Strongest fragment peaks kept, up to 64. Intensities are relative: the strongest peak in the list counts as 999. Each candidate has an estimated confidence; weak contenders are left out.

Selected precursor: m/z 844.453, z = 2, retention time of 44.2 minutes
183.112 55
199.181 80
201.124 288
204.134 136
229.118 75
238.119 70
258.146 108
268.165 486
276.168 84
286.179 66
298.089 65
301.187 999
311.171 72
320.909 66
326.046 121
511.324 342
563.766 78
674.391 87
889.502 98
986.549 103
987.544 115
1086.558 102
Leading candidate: ATLIQDDGSLYPLPGK (90%)
Modified residues: none
Calculated monoisotopic mass: 1686.8829 Da
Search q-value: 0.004
Observed mass: 1686.891 Da
Residues whose order the peaks leave open: A1-L3, I4-L10, P12-L13, G15-K16
Fragment assignments: 183.112 internal SL-18 | 201.124 internal SL | 204.134 y(2) | 258.146 internal GSL | 268.165 b(3)-18 | 286.179 b(3) | 301.187 y(3) | 511.324 y(5) | 674.391 y(6)

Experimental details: Peptides were generated by digestion with trypsin. Tandem mass spectra were obtained on Q Exactive by means of HCD fragmentation.